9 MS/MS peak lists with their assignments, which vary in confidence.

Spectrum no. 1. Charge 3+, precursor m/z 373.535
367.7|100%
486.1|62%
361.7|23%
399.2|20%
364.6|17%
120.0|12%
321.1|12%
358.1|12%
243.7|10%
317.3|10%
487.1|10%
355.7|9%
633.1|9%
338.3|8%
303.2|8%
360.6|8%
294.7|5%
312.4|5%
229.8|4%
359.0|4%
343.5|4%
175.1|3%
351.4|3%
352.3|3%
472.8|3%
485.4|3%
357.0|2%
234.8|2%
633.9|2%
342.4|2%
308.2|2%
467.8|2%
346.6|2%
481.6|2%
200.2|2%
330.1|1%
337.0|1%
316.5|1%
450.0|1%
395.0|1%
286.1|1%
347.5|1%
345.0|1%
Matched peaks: {"175.1": "y1 +R", "399.2": "y3 +SH", "243.7": "y4 2+ +S", "317.3": "y5 2+ +F", "358.1": "b1 +(tmt)-Q", "360.6": "b4 2+ +QFS", "472.8": "b6 2+ +SH", "486.1": "y4 or b2", "633.1": "y5 or b3", "367.7": "parent-H2O 3+", "120.0": "imm F", "359.0": "b1 isotope"}
Rank 1: (tmt)-QQFSSHR [confident]
Backbone bonds with an ion: 5 of 6 | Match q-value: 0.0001 | Protein: Rho GTPase-activating protein 21 (Arhgap21, Q6DFV3)

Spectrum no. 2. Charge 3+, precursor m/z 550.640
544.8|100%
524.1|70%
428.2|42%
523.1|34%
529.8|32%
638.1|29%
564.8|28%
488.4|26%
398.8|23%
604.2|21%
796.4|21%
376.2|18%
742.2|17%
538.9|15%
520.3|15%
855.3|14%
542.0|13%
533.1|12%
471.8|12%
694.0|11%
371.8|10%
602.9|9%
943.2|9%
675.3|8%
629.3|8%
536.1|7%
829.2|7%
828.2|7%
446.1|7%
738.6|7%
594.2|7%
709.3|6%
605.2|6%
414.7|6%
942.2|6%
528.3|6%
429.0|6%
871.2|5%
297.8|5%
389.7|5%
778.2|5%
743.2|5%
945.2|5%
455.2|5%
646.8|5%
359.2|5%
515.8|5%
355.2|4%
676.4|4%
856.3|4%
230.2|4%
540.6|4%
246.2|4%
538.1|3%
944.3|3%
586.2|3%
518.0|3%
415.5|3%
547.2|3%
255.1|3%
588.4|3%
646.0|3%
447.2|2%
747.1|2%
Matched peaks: {"246.2": "y2 +AR", "359.2": "y3 +L", "675.3": "y7", "488.4": "b7 2+", "524.1": "b8 2+ +A", "602.9": "b10 2+ +GT", "694.0": "b12-H2O 2+", "604.2": "y6 or y12 2+", "544.8": "parent-H2O 3+", "676.4": "y7 isotope"}
Rank 1: (tmt)-TLPTDAFAGTSLAR [confident]
Backbone bonds with an ion: 5 of 13 | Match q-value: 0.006 | Protein: SLIT and NTRK-like protein 3 (Slitrk3, Q810B9)

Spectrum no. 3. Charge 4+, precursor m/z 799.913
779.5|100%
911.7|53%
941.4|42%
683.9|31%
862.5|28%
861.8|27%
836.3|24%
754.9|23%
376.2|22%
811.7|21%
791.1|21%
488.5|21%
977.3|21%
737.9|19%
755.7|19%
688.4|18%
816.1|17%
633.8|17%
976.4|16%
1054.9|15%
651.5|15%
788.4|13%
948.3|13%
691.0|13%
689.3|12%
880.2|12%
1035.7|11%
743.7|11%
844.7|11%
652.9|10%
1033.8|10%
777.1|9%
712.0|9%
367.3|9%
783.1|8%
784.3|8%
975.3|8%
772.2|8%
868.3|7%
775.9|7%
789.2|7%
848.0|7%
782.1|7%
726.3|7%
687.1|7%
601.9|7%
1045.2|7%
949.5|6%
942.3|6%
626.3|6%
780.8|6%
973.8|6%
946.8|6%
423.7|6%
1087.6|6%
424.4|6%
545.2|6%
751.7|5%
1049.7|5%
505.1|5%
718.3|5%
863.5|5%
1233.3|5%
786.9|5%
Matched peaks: {"376.2": "y1 +K(tmt)", "367.3": "y2 2+ +K(tmt)", "488.5": "y4 2+ +EL", "691.0": "y7 2+ +EYL", "811.7": "y9 2+ +LQ", "911.7": "y11 2+ +VT", "1045.2": "b7", "688.4": "b11 2+", "737.9": "b12 2+ +V", "1054.9": "b17 2+", "779.5": "b13-H2O 2+"}
Rank 1: (tmt)-SMDSS(ph)DLSDGAVTLQEYLELK(tmt)K(tmt) [unlikely] / (tmt)-SMDS(ph)SDLSDGAVTLQEYLELK(tmt)K(tmt) [unlikely] / (tmt)-S(ph)MDSSDLSDGAVTLQEYLELK(tmt)K(tmt) [unlikely] / (tmt)-SMDSSDLS(ph)DGAVTLQEYLELK(tmt)K(tmt) [unlikely]
Same sequence; the site is what is uncertain.
Protein: ARF GTPase-activating protein GIT1 (Git1, Q68FF6)

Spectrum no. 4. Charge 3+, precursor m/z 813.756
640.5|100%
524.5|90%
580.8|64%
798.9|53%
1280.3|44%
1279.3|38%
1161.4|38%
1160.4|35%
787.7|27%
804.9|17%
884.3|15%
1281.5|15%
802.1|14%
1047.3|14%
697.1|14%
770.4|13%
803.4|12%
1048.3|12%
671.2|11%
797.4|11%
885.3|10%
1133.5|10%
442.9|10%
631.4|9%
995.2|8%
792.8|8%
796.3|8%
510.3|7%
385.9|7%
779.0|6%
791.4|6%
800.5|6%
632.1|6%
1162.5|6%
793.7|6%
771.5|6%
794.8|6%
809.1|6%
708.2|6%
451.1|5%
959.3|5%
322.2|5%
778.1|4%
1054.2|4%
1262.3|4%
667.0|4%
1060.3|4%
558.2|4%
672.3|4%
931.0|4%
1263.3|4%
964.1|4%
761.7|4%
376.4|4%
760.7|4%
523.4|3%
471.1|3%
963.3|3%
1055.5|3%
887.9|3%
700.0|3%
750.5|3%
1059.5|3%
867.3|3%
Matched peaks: {"451.1": "y3 +EFR", "708.2": "y5 +QE", "809.1": "y6 +T", "1054.2": "y8 +NM", "1279.3": "y10 +PQ", "640.5": "y10 2+", "697.1": "y11 2+ +L", "778.1": "y12 2+ +Y", "558.2": "b3 +(tmt)-TNL", "671.2": "b4 +I", "770.4": "b5 +V", "884.3": "b6 +N", "1047.3": "b7 +Y", "1160.4": "b8 +L", "580.8": "b8 2+", "995.2": "b15 2+", "1059.5": "b16 2+ +E", "1133.5": "b17 2+ +F", "1262.3": "y10-NH3", "867.3": "b6-NH3", "672.3": "b4 isotope", "771.5": "b5 isotope", "885.3": "b6 isotope", "1263.3": "y10-NH3 isotope"}
Rank 1: (tmt)-TNLIVNYLPQNMTQEEFR [confident]
Backbone bonds with an ion: 12 of 17 | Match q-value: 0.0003 | Protein: ELAV-like protein 4 (Elavl4, Q61701)

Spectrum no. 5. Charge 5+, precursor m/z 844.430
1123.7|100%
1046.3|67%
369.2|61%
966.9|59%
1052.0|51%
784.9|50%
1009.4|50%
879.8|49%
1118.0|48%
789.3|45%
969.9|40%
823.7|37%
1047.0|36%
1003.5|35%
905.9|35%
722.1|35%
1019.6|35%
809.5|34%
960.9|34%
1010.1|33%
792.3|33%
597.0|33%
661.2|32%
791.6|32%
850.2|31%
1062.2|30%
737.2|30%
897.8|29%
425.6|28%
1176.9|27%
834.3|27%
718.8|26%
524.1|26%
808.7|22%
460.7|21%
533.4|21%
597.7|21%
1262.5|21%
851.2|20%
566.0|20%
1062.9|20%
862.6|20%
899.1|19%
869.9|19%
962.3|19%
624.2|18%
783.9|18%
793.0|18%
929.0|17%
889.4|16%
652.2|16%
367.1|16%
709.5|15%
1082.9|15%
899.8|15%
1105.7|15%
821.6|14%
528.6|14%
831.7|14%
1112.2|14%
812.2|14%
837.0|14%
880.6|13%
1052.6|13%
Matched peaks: {"1062.9": "y18 2+", "1262.5": "y22 2+", "879.8": "y23 3+ +I", "966.9": "y25 3+ +NF", "1009.4": "y26 3+ +Q", "1052.0": "y27 3+ +Q", "1123.7": "y29 3+ +SQ", "367.1": "b1 +(tmt)-H", "624.2": "b3 +QE", "737.2": "b4 +L", "369.2": "b4 2+", "533.4": "b7 2+ +LSQ", "792.3": "b11 2+"}
Rank 1: (tmt)-HQELLSQQQNFIVATQSVQSFLDQHSHNLTPEER [probable]
Backbone bonds with an ion: 10 of 33 | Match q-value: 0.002 | Protein: Microtubule-actin cross-linking factor 1, isoforms 1/2/3/4 (Macf1, Q9QXZ0)

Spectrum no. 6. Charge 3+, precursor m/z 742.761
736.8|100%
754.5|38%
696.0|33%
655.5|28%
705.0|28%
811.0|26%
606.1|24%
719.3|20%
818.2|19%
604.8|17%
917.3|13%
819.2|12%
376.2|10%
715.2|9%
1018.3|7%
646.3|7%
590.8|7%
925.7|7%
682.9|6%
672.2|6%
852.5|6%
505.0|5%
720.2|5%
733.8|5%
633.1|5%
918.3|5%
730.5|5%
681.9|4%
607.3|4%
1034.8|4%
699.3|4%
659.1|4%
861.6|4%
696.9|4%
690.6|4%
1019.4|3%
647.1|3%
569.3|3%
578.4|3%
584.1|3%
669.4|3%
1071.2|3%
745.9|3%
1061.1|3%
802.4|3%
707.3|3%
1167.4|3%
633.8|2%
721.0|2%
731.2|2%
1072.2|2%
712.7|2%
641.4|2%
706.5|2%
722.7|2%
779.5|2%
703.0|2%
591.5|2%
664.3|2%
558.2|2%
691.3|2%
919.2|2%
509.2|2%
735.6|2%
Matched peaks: {"376.2": "y1 +K(tmt)", "505.0": "y2 +E", "606.1": "y3 +T", "719.3": "y4 +L", "818.2": "y5 +V", "917.3": "y6 +V", "1018.3": "y7 +T", "1071.2": "b9", "604.8": "b10 2+ +H", "655.5": "b11 2+ +T", "705.0": "b12 2+ +V", "754.5": "b13 2+ +V", "811.0": "b14 2+ +L", "925.7": "b16 2+ +TE", "696.0": "b12-H2O 2+ or b12-NH3 2+", "736.8": "parent-H2O 3+", "607.3": "y3 isotope", "720.2": "y4 isotope", "819.2": "y5 isotope", "918.3": "y6 isotope", "1019.4": "y7 isotope", "1072.2": "b9 isotope"}
Rank 1: (tmt)-VIQVAC(cam)GGGHTVVLTEK(tmt) [confident]
Backbone bonds with an ion: 8 of 16 | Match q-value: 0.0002 | Protein: X-linked retinitis pigmentosa GTPase regulator (Rpgr, Q9R0X5)

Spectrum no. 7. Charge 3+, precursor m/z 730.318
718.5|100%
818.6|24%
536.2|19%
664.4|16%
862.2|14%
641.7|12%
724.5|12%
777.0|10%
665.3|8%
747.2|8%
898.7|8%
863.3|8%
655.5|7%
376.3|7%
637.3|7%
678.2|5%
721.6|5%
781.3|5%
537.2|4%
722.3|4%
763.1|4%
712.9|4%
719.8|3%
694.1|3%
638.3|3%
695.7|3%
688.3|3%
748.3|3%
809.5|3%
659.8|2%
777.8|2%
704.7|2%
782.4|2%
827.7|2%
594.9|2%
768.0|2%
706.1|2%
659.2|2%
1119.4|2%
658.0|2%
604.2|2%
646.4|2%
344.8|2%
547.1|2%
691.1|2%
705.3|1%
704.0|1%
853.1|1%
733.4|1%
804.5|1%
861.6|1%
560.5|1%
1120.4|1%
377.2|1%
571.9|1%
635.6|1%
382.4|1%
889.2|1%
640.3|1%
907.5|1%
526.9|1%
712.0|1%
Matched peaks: {"376.3": "y1 +K(tmt)", "536.2": "y2 +C(cam)", "637.3": "y3 +T", "781.3": "y5 +GS", "664.4": "y9 2+", "747.2": "b4", "862.2": "b5 +D", "704.7": "b9 2+", "777.0": "b11 2+ +GS", "695.7": "b9-H2O 2+", "898.7": "b13-H2O 2+ or b13-NH3 2+", "377.2": "y1 isotope", "537.2": "y2 isotope", "638.3": "y3 isotope", "748.3": "b4 isotope", "782.4": "y5 isotope", "863.3": "b5 isotope"}
Rank 1: (tmt)-EC(cam)EVDPC(cam)C(cam)EGSTC(cam)K(tmt) [confident]
Backbone bonds with an ion: 6 of 13 | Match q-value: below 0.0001 | Protein: Disintegrin and metalloproteinase domain-containing protein 9 (Adam9, Q61072)

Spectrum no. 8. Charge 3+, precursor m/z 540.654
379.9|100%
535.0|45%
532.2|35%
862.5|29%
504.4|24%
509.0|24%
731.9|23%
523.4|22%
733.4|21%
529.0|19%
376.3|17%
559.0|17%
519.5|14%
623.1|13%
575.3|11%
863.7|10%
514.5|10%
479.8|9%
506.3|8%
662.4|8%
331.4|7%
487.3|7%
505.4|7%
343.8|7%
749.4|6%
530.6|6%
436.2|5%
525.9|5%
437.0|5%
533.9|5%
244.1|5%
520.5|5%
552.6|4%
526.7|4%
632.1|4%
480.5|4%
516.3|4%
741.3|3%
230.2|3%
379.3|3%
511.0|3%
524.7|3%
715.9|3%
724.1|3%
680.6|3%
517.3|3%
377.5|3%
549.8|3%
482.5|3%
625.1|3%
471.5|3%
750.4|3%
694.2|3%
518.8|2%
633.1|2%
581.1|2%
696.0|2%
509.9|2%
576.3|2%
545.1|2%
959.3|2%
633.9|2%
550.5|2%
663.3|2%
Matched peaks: {"376.3": "y1 +K(tmt)", "504.4": "y2 +Q", "575.3": "y3 +A", "662.4": "y4 +S", "749.4": "y5 +S", "862.5": "y6 +L", "379.9": "b5 2+", "436.2": "b6 2+ +L", "479.8": "b7 2+ +S", "523.4": "b8 2+ +S", "559.0": "b9 2+ +A", "623.1": "b10 2+ +Q", "487.3": "y2-NH3", "514.5": "b8-H2O 2+", "535.0": "parent-H2O 3+", "377.5": "y1 isotope", "505.4": "y2 isotope", "576.3": "y3 isotope", "663.3": "y4 isotope", "750.4": "y5 isotope", "863.7": "y6 isotope"}
Rank 1: (tmt)-RLGSDLSSAQK(tmt) [confident]
Backbone bonds with an ion: 6 of 10 | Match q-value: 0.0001 | Protein: Golgin A3 (Golga3, E9QP99)

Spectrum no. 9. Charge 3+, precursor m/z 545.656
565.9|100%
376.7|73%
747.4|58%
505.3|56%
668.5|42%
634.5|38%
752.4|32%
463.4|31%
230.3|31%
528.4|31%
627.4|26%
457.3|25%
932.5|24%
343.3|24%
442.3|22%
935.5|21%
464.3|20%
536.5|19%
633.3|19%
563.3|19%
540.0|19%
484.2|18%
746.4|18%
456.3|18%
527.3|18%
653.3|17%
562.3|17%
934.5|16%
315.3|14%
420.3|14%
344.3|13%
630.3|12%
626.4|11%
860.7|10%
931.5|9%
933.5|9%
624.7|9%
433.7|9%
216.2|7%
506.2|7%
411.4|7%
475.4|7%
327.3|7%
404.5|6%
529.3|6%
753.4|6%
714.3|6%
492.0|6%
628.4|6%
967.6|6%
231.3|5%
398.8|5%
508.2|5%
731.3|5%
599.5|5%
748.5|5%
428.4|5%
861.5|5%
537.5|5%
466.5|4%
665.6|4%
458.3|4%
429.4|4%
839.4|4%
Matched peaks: {"505.3": "y2 +EK(tmt)", "668.5": "y3 +Y", "398.8": "y4 2+ +Q", "442.3": "y5 2+ +S", "492.0": "y6 2+ +V", "653.3": "b4", "752.4": "b5 +V", "376.7": "b5 2+", "839.4": "b6 +S", "420.3": "b6 2+", "967.6": "b7 +Q", "484.2": "b7 2+", "565.9": "b8 2+ +Y", "630.3": "b9 2+ +E", "411.4": "b6-H2O 2+", "475.4": "b7-H2O 2+", "506.2": "y2 isotope", "753.4": "b5 isotope"}
Rank 1: (tmt)-NPVLVSQYEK(tmt) [confident]
Backbone bonds with an ion: 6 of 9 | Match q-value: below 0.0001 | Protein: Archaemetzincin-2 (Amz2, Q400C8)

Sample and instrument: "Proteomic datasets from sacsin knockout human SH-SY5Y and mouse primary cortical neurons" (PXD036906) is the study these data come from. Sample organism: Mus musculus. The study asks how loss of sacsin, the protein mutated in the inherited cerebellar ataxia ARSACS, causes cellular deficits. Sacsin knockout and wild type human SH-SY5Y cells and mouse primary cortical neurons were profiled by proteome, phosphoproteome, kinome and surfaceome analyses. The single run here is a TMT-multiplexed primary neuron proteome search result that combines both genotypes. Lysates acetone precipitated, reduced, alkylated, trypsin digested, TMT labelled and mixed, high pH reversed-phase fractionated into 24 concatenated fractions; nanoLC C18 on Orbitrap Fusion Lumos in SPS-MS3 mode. The protease used was trypsin. Fragmentation: CID. Fragment masses are of low resolution, good to about 0.5 m/z.